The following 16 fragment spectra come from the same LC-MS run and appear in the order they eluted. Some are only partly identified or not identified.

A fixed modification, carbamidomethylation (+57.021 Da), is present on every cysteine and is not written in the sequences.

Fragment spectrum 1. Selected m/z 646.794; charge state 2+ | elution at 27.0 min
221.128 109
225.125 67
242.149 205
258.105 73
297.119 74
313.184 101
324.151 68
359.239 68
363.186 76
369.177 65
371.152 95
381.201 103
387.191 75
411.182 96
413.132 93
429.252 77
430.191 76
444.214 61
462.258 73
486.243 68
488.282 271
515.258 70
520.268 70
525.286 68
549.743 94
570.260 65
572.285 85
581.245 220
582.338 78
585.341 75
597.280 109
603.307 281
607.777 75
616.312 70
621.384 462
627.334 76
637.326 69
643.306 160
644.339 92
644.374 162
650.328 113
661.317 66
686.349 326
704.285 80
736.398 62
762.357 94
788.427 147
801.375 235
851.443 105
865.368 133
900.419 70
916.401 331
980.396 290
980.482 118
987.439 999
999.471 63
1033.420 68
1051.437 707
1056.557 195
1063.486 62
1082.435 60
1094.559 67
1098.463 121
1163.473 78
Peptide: LQADDM[+15.9949]DELAR (99%)
Modified residues: oxidation on M6
Molecular formula: C51H85N15O22S
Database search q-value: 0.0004
Marked peaks: 225.13 [b2-NH3] | 242.15 [b2] | 313.18 [b3] | 359.24 [y3] | 411.18 [b4-NH3] | 488.28 [y4] | 581.25 [y10-H2O 2+] | 603.31 [y5] | 686.35 [y6-CH4SO] | 801.38 [y7-CH4SO] | 865.37 [y7] | 916.40 [y8-CH4SO] | 980.40 [y8] | 987.44 [y9-CH4SO] | 1033.42 [y9-H2O] | 1051.44 [y9]

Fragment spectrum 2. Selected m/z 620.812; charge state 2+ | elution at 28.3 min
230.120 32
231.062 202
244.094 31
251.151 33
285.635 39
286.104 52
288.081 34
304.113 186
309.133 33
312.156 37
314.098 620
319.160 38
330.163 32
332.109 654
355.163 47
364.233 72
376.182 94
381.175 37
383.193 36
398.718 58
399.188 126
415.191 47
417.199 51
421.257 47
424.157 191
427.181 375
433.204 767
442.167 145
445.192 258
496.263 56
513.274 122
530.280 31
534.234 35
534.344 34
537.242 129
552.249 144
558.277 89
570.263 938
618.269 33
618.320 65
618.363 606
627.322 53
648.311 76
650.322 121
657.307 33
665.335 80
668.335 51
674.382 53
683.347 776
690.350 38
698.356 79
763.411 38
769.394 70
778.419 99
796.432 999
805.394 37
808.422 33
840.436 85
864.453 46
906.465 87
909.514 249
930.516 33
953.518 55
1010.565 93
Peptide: DDTIILHGGGDK (99%)
Modified residues: none
Molecular formula: C52H85N15O20
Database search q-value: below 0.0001
Marked peaks: 231.06 [b2] | 251.15 [int LH] | 285.64 [y6 2+] | 304.11 [a3] | 309.13 [int HGGG] | 312.16 [int DTI-H2O] | 314.10 [b3-H2O] | 319.16 [y3] | 330.16 [int DTI] | 332.11 [b3] | 364.23 [int ILH] | 376.18 [y4] | 398.72 [y8 2+] | 415.19 [y5-H2O] | 417.20 [a4] | 421.26 [int ILHG] | 427.18 [b4-H2O] | 433.20 [y5] | 445.19 [b4] | 530.28 [a5] | 552.25 [y6-H2O] | 558.28 [b5] | 570.26 [y6] | 665.34 [y7-H2O] | 683.35 [y7] | 778.42 [y8-H2O] | 796.43 [y8] | 808.42 [b7] | 909.51 [y9] | 1010.57 [y10]

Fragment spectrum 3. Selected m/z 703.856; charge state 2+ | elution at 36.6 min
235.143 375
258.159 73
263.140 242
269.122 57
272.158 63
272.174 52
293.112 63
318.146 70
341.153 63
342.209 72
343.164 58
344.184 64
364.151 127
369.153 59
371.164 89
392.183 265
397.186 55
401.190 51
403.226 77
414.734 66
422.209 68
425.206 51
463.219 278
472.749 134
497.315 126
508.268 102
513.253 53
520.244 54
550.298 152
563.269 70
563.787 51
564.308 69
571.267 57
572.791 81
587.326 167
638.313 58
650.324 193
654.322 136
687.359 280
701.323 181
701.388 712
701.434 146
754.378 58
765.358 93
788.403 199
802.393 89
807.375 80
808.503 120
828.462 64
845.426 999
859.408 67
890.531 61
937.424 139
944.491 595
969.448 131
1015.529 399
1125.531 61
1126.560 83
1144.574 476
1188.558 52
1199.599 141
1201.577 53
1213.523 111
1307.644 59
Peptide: VYEAVGTHFLDR (99%)
Modified residues: none
Molecular formula: C64H95N17O19
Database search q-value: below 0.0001
Marked peaks: 235.14 [a2] | 263.14 [b2] | 293.11 [int YE] | 364.15 [int YEA] | 392.18 [b3] | 403.23 [y3] | 463.22 [b4] | 472.75 [y8 2+] | 508.27 [y9 2+] | 550.30 [y4] | 563.79 [y10-H2O 2+] | 572.79 [y10 2+] | 654.32 [y11 2+] | 687.36 [y5] | 788.40 [y6] | 845.43 [y7] | 944.49 [y8] | 1015.53 [y9] | 1126.56 [y10-H2O] | 1144.57 [y10] | 1307.64 [y11]

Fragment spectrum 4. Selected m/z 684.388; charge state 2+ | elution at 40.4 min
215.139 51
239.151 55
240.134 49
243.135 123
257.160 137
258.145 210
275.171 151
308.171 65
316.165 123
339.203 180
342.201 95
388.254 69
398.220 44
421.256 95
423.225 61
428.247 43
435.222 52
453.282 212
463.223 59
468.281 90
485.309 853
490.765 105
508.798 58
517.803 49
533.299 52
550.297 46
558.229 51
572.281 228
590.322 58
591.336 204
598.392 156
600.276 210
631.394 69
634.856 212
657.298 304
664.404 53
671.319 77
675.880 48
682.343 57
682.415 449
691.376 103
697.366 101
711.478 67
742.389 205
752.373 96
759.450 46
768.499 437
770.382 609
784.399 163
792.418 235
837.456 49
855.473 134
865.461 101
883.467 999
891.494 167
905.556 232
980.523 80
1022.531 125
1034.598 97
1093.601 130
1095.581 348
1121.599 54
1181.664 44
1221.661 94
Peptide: VSFEHGLLPIQK (99%)
Modified residues: none
Molecular formula: C64H102N16O17
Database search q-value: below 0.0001
Marked peaks: 257.16 [y2-H2O] | 258.15 [y2-NH3] | 275.17 [y2] | 308.17 [int HGL] | 316.17 [b3-H2O] | 339.20 [int PIQ] | 388.25 [y3] | 421.26 [int HGLL] | 435.22 [a4] | 453.28 [y8 2+] | 463.22 [b4] | 468.28 [y4-NH3] | 485.31 [y4] | 490.77 [b9 2+] | 508.80 [y9-H2O 2+] | 517.80 [y9 2+] | 572.28 [a5] | 591.34 [y10 2+] | 598.39 [y5] | 600.28 [b5] | 634.86 [y11 2+] | 657.30 [b6] | 675.88 [parent-NH3 2+] | 711.48 [y6] | 742.39 [a7] | 752.37 [b7-H2O] | 768.50 [y7] | 770.38 [b7] | 855.47 [a8] | 865.46 [b8-H2O] | 883.47 [b8] | 905.56 [y8] | 980.52 [b9] | 1034.60 [y9] | 1093.60 [b10] | 1181.66 [y10] | 1221.66 [b11]

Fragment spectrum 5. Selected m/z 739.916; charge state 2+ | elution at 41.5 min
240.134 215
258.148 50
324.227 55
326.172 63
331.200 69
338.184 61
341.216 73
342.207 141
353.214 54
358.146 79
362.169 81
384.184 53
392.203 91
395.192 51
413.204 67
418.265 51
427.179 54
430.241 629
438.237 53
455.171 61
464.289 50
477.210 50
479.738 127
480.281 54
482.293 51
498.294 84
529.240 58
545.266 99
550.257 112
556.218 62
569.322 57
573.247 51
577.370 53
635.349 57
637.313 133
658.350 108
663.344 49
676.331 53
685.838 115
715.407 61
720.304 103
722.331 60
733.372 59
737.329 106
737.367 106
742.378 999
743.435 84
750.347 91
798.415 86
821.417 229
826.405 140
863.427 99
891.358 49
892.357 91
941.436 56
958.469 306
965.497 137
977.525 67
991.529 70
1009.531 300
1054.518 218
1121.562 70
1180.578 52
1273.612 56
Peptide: IVEKPGSDFFVIK (60%)
Marked peaks: 342.21 [b3] | 569.32 [y10 2+] | 658.35 [b12-NH3 2+] | 991.53 [y9-H2O] | 1009.53 [y9]

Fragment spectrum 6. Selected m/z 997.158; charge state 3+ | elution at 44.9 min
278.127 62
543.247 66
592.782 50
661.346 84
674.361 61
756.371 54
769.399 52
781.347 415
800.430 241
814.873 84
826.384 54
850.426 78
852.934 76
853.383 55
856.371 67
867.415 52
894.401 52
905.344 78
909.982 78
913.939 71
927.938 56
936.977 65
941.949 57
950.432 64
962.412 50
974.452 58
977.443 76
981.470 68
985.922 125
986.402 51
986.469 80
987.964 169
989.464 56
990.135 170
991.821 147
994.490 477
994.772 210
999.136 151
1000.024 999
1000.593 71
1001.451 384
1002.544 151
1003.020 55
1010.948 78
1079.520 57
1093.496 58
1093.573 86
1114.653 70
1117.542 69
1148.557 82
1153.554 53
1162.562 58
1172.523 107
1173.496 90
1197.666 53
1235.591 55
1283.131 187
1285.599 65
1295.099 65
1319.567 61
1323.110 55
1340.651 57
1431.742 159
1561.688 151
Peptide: SSLHPFSPPKPEDIATICYTSGTTGTPK (60%)
Marked peaks: 661.35 [y7] | 756.37 [b7] | 852.93 [b16 2+] | 994.49 [y10-H2O] | 1117.54 [y21 2+] | 1172.52 [y11] | 1235.59 [b23-NH3 2+] | 1283.13 [y24 2+] | 1285.60 [y12] | 1323.11 [b25 2+]

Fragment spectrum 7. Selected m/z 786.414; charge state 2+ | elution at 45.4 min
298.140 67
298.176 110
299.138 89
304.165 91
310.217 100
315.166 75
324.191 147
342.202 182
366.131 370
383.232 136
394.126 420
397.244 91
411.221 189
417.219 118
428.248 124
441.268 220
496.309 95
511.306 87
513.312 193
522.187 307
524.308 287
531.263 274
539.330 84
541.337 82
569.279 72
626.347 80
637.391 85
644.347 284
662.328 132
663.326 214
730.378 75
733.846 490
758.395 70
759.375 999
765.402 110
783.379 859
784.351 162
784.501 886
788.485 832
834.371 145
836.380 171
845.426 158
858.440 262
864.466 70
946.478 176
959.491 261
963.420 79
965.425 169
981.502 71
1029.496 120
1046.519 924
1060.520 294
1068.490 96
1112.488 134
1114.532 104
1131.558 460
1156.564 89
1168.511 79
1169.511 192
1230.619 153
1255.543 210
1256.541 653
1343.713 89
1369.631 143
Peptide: EVIVPSYDFHPIR (55%)
Marked peaks: 324.19 [b3-H2O] | 342.20 [b3] | 441.27 [b4] | 1114.53 [y9-NH3] | 1131.56 [y9] | 1230.62 [y10] | 1343.71 [y11]

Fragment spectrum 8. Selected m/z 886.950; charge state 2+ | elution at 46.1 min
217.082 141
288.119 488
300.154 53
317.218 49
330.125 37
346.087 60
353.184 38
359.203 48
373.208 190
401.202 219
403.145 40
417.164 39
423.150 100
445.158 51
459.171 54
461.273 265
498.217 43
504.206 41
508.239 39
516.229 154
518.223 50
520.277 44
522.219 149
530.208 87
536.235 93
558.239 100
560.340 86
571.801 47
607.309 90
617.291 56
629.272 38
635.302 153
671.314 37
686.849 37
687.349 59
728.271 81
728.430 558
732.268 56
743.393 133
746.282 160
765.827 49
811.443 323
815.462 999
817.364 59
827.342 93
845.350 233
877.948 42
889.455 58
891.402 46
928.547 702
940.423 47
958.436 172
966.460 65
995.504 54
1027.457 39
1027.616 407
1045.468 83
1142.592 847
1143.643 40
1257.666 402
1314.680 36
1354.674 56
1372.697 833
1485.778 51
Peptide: EAESISNNIQRQQQK (35%) / VTEASALFDVMYNRR with an M+1 precursor (5%)
Marked peaks (best match): 288.12 [int AES] | 330.13 [b3] | 401.20 [int AESI] | 417.16 [b4] | 815.46 [y6] | 817.36 [a8] | 827.34 [b8-H2O] | 845.35 [b8] | 877.95 [parent-H2O 2+] | 928.55 [y7] | 940.42 [b9-H2O] | 958.44 [b9]

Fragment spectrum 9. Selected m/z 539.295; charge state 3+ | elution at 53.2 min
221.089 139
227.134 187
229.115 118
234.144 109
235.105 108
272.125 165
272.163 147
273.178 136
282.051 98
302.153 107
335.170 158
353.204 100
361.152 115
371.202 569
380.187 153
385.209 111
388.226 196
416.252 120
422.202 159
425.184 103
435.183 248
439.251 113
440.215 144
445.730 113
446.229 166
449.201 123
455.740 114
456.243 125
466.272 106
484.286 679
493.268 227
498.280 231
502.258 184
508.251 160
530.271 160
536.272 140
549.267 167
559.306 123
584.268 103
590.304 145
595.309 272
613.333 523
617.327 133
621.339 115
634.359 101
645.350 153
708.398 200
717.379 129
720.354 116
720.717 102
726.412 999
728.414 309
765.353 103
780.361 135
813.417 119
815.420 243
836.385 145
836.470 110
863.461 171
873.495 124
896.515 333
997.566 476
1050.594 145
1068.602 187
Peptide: YGVDLATGILELHSK (99%)
Modified residues: none
Molecular formula: C73H118N18O23
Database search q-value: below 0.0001
Marked peaks: 221.09 [b2] | 229.12 [int DL] | 234.14 [y2] | 272.13 [int GVD] | 371.20 [y3] | 385.21 [int GVDL] | 435.18 [b4] | 466.27 [y4-H2O] | 484.29 [y4] | 613.33 [y5] | 708.40 [y6-H2O] | 720.35 [b7] | 726.41 [y6] | 896.52 [y8] | 997.57 [y9] | 1050.59 [y10-H2O] | 1068.60 [y10]

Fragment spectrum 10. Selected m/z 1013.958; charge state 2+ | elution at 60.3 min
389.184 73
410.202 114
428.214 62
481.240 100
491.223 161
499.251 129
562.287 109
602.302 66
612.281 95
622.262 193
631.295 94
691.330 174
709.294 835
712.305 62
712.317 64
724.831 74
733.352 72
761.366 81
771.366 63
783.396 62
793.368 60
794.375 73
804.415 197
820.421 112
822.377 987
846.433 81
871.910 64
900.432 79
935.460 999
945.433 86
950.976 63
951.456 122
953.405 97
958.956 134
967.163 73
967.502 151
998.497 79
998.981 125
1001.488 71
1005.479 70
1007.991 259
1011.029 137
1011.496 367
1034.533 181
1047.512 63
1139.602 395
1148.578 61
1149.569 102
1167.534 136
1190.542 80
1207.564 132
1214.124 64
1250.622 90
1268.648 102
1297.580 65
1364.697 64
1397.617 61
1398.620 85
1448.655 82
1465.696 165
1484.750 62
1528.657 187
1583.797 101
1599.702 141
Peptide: EAGGLAMTETINDEDFWK (90%)
Modified residues: none
Molecular formula: C88H131N21O32S
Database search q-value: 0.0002
Marked peaks: 410.20 [b5-H2O] | 428.21 [b5] | 481.24 [b6-H2O] | 499.25 [b6] | 612.28 [b7-H2O] | 953.41 [y7] | 1167.53 [y9] | 1397.62 [y11] | 1398.62 [y11 iso1] | 1528.66 [y12] | 1599.70 [y13]

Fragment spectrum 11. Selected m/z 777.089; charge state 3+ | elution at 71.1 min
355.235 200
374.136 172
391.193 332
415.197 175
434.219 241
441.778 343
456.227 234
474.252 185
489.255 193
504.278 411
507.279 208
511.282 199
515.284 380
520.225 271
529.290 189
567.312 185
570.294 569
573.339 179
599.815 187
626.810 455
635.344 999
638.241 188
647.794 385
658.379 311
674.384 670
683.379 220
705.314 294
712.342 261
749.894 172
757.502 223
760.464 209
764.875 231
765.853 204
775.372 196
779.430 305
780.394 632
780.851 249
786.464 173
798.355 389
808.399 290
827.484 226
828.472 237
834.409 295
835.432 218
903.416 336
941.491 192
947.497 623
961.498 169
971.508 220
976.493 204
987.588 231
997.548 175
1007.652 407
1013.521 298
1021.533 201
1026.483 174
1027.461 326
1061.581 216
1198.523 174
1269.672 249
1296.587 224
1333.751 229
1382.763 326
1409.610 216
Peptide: RVDALLLTDSNALLCGILTDR (90%)
Modified residues: only the fixed ones
Molecular formula: C99H173N29O33S
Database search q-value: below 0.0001
Marked peaks: 391.19 [y3] | 441.78 [b8 2+] | 474.25 [y8 2+] | 504.28 [y4] | 635.34 [b12 2+] | 674.38 [y6] | 683.38 [b13-NH3 2+] | 834.41 [y7] | 947.50 [y8] | 971.51 [y18-NH3 2+] | 1269.67 [b12] | 1382.76 [b13]

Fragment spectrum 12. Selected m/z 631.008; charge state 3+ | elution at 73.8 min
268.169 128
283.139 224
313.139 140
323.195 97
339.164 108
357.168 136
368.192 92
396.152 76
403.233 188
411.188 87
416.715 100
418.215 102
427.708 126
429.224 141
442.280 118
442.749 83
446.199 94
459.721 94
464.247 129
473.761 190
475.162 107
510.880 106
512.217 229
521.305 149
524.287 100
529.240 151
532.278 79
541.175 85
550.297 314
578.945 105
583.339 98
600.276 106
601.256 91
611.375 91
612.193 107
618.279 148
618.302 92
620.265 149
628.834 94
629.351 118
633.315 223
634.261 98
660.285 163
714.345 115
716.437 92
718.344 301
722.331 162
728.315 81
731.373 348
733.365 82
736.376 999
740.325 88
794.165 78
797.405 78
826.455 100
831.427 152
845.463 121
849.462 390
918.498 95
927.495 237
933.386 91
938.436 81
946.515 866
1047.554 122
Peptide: IPANYTALTPLWFLDR (90%)
Modified residues: none
Molecular formula: C91H135N21O23
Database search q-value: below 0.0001
Marked peaks: 283.14 [int PAN] | 403.23 [y3] | 416.72 [y6-NH3 2+] | 473.76 [y7 2+] | 524.29 [y8 2+] | 550.30 [y4] | 714.35 [b7-NH3] | 731.37 [b7] | 736.38 [y5] | 826.46 [b8-H2O] | 849.46 [y6] | 927.50 [b9-H2O] | 946.52 [y7] | 1047.55 [y8]

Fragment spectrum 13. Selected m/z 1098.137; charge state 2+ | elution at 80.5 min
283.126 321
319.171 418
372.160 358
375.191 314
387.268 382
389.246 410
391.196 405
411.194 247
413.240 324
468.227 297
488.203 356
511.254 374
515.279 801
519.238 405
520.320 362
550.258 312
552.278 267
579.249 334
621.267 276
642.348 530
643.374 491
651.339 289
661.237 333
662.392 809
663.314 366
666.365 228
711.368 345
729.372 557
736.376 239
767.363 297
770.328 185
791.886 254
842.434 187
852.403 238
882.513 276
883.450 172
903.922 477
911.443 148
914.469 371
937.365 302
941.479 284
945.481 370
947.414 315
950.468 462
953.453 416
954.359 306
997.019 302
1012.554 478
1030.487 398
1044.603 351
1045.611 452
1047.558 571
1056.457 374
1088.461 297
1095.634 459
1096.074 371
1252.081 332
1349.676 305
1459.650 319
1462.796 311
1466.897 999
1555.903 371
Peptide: LSEAQLSPLLVNELVTVITR (60%)
Marked peaks: 389.25 [y3] | 511.25 [b5-H2O] | 642.35 [b6] | 711.37 [b7-H2O] | 729.37 [b7] | 1044.60 [y9] | 1045.61 [y9 iso1] | 1466.90 [y13]

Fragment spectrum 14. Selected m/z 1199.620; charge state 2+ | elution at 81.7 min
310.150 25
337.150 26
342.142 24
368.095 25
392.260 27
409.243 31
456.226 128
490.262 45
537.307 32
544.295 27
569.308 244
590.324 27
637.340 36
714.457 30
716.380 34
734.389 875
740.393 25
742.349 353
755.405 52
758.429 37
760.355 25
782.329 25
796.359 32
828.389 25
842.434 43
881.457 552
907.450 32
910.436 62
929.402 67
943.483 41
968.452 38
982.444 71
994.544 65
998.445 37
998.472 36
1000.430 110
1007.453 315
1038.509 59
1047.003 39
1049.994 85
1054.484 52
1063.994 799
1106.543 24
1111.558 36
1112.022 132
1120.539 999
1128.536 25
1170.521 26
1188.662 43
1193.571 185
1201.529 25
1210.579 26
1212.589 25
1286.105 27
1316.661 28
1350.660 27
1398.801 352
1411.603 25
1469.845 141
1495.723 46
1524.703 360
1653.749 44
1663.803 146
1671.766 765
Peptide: YEYWSSLAPLPFEIVLSAGQK (60%)
Marked peaks: 490.26 [y5] | 537.31 [y10-H2O 2+] | 929.40 [b7] | 1188.66 [y11] | 1210.58 [b10] | 1398.80 [y13] | 1469.85 [y14]

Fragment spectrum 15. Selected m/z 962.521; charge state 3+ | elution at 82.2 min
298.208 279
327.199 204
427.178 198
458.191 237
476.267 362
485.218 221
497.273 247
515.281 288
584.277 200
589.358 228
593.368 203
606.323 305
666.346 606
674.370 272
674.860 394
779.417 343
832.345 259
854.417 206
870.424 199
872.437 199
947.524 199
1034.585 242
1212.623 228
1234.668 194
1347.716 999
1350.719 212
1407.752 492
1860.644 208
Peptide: AGATTLNIPDTVGITLPSEFGQLITDLK (60%)
Marked peaks: 476.27 [y4] | 497.27 [b6-H2O] | 515.28 [b6] | 589.36 [y5] | 674.37 [y12 2+] | 1034.59 [y9] | 1347.72 [y12] | 1407.75 [y27 2+]

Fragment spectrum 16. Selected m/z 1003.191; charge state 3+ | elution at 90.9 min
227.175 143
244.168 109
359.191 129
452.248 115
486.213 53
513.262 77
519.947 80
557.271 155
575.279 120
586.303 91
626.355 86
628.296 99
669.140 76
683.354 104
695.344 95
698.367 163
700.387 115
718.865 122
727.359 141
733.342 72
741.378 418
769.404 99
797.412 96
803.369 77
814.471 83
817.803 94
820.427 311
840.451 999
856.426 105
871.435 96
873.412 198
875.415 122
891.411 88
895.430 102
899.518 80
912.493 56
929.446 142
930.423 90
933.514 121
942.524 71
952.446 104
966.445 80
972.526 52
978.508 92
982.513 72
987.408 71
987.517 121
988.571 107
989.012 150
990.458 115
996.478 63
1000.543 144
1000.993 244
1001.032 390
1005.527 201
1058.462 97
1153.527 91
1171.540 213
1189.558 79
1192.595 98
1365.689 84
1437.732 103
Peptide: VSPSVEVDDPQLVAWSVSVAELLDLDPK (90%)
Modified residues: none
Molecular formula: C135H215N31O46
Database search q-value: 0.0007
Marked peaks: 244.17 [y2] | 359.19 [y3] | 452.25 [b5-H2O] | 683.35 [y6-NH3] | 698.37 [b7] | 700.39 [y6] | 942.52 [y8] | 1153.53 [b11] | 1365.69 [b13]

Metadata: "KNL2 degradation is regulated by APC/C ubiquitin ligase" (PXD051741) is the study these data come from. The sample was taken from Arabidopsis thaliana. Conditions of this sample: extract: IgG bead affinity purification, in-gel tryptic digest. The peptides come from proteins digested with trypsin. The measurements were made on maXis.